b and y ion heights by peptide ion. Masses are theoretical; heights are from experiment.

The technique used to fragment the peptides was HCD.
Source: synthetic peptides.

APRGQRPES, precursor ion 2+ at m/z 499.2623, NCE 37
106.050 0.443 (y(1))
169.097 0.113 (b(2))
332.145 0.417 (y(3))
333.693 0.811 (b(6)^2+)
382.220 0.181 (b(4))
415.217 0.192 (y(7)^2+)
446.741 0.749 (b(8)^2+)
463.744 0.194 (y(8)^2+)
488.246 0.123 (y(4))
510.278 0.256 (b(5))
616.305 0.093 (y(5))
666.379 0.105 (b(6))
673.326 1.000 (y(6))

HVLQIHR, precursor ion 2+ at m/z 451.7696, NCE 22
175.119 0.236 (y(1))
237.135 0.756 (b(2))
383.240 0.093 (y(6)^2+)
553.320 0.157 (y(4))
591.361 0.037 (b(5))
666.405 1.000 (y(5))
765.473 0.226 (y(6))

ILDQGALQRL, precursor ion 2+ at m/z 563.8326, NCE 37
132.102 0.268 (y(1))
227.175 0.239 (b(2))
416.262 0.130 (y(3))
529.346 0.163 (y(4))
600.383 0.125 (y(5))
657.404 0.715 (y(6))
785.463 0.515 (y(7))
900.490 1.000 (y(8))
1013.574 0.199 (y(9))

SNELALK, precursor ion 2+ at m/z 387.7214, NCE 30
147.113 1.000 (y(1))
202.082 0.418 (b(2))
260.197 0.568 (y(2))
331.125 0.117 (b(3))
331.234 0.876 (y(3))
444.318 0.406 (y(4))
515.246 0.076 (b(5))
573.361 0.547 (y(5))
687.404 0.248 (y(6))

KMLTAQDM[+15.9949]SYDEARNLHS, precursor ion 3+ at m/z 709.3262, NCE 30
106.050 0.084 (y(1))
243.109 1.000 (y(2))
260.143 0.137 (b(2))
349.191 0.046 (y(6)^2+)
356.193 0.125 (y(3))
373.227 0.260 (b(3))
413.712 0.077 (y(7)^2+)
468.220 0.047 (b(8)^2+)
471.225 0.058 (y(8)^2+)
474.274 0.071 (b(4))
545.312 0.082 (b(5))
596.273 0.093 (y(10)^2+)
626.337 0.075 (y(5))
669.791 0.146 (y(11)^2+)
727.304 0.106 (y(12)^2+)
788.397 0.185 (b(7))
791.334 0.107 (y(13)^2+)
826.417 0.197 (y(7))
826.852 0.362 (y(14)^2+)
877.376 0.451 (y(15)^2+)
885.893 0.277 (b(15)^2+)
933.918 0.505 (y(16)^2+)
941.444 0.432 (y(8))
942.435 0.613 (b(16)^2+)
999.438 0.339 (y(17)^2+)
1104.507 0.102 (y(9))
1191.539 0.128 (y(10))

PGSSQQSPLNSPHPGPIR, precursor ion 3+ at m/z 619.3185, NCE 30
155.081 0.281 (b(2))
175.119 0.175 (y(1))
242.114 0.155 (b(3))
270.169 0.074 (y(5)^2+)
329.146 0.080 (b(4))
338.698 0.061 (y(6)^2+)
387.224 0.151 (y(7)^2+)
430.741 0.077 (y(8)^2+)
442.277 0.040 (y(4))
457.204 0.111 (b(5))
487.762 0.095 (y(9)^2+)
539.330 1.000 (y(5))
585.263 0.113 (b(6))
592.830 0.421 (y(11)^2+)
636.346 0.461 (y(12)^2+)
659.313 0.201 (b(13)^2+)
672.295 0.099 (b(7))
676.389 0.082 (y(6))
700.376 0.167 (y(13)^2+)
773.442 0.222 (y(7))
807.921 0.117 (y(15)^2+)
851.437 0.135 (y(16)^2+)
860.474 0.107 (y(8))
879.948 0.207 (y(17)^2+)
882.432 0.070 (b(9))
996.474 0.072 (b(10))
1083.506 0.079 (b(11))
1184.653 0.096 (y(11))

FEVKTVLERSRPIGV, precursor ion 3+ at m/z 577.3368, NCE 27
118.086 0.016 (y(1))
175.108 0.020 (y(2))
277.118 0.515 (b(2))
376.187 0.057 (b(3))
385.245 0.014 (y(4))
392.743 0.051 (y(7)^2+)
457.264 0.008 (y(8)^2+)
504.282 0.011 (b(4))
513.806 0.021 (y(9)^2+)
541.346 0.005 (y(5))
551.816 0.013 (b(9)^2+)
563.341 0.083 (y(10)^2+)
605.329 0.014 (b(5))
613.864 0.467 (y(11)^2+)
628.378 0.022 (y(6))
673.383 0.019 (b(11)^2+)
677.912 0.605 (y(12)^2+)
727.446 1.000 (y(13)^2+)
791.967 0.164 (y(14)^2+)
946.524 0.007 (b(8))

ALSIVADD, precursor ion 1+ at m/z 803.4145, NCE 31
134.045 0.027 (y(1))
185.128 0.158 (b(2))
249.072 0.251 (y(2))
272.160 0.550 (b(3))
320.109 0.181 (y(3))
385.245 0.925 (b(4))
419.177 0.634 (y(4))
484.313 1.000 (b(5))
532.261 0.198 (y(5))
555.350 0.431 (b(6))
619.293 0.204 (y(6))
670.377 0.365 (b(7))

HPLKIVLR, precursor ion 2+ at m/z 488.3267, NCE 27
175.119 0.127 (y(1))
235.119 0.379 (b(2))
288.203 0.011 (y(2))
314.729 0.018 (y(5)^2+)
348.203 0.013 (b(3))
387.271 0.033 (y(3))
419.797 1.000 (y(7)^2+)
500.355 0.090 (y(4))
628.450 0.212 (y(5))
741.535 0.418 (y(6))
838.587 0.519 (y(7))

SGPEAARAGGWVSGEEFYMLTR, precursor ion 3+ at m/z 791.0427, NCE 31
145.061 0.099 (b(2))
175.119 0.448 (y(1))
242.114 0.059 (b(3))
276.167 0.176 (y(2))
371.156 0.103 (b(4))
389.251 0.206 (y(3))
442.193 0.108 (b(5))
520.291 0.429 (y(4))
520.749 0.201 (b(11)^2+)
570.283 0.206 (b(12)^2+)
669.331 0.164 (b(7))
683.354 0.654 (y(5))
797.390 0.174 (b(9))
830.423 0.795 (y(6))
854.411 0.357 (b(10))
959.466 0.672 (y(7))
965.467 0.227 (y(17)^2+)
1000.986 0.556 (y(18)^2+)
1040.491 0.759 (b(11))
1065.507 0.315 (y(19)^2+)
1088.508 0.205 (y(8))
1139.559 0.357 (b(12))
1145.530 0.578 (y(9))
1226.591 0.087 (b(13))
1232.562 1.000 (y(10))

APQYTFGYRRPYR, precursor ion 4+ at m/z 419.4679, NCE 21
169.097 0.071 (b(2))
175.119 0.004 (y(1))
297.156 0.007 (b(3))
323.179 0.004 (y(7)^3+)
372.202 0.016 (y(8)^3+)
405.884 0.066 (y(9)^3+)
414.212 0.006 (b(10)^3+)
435.235 0.006 (y(3))
460.239 0.357 (y(10)^3+)
484.265 0.002 (y(7)^2+)
502.925 1.000 (y(11)^3+)
535.276 0.617 (y(12)^3+)
557.799 0.004 (y(8)^2+)
608.323 0.016 (y(9)^2+)
689.854 0.023 (y(10)^2+)
753.884 0.013 (y(11)^2+)

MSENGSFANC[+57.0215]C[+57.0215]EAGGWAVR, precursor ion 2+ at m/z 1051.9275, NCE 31
175.119 0.501 (y(1))
219.080 0.118 (b(2))
274.187 0.258 (y(2))
345.224 0.491 (y(3))
348.122 0.047 (b(3))
462.165 0.036 (b(4))
519.187 0.095 (b(5))
531.304 0.179 (y(4))
588.325 0.220 (y(5))
645.347 0.780 (y(6))
716.384 0.632 (y(7))
845.426 0.340 (y(8))
1005.457 0.513 (y(9))
1165.488 0.697 (y(10))
1279.531 1.000 (y(11))
1350.568 0.938 (y(12))
1497.636 0.461 (y(13))
1584.668 0.157 (y(14))
1641.690 0.103 (y(15))

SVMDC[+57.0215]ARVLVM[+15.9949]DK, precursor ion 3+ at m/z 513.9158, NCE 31
147.113 0.104 (y(1))
187.108 0.161 (b(2))
262.140 0.065 (y(2))
409.175 0.038 (y(3))
474.271 0.006 (y(8)^2+)
508.244 0.030 (y(4))
554.286 0.130 (y(9)^2+)
611.800 0.212 (y(10)^2+)
621.328 0.008 (y(5))
677.320 1.000 (y(11)^2+)
726.854 0.026 (y(12)^2+)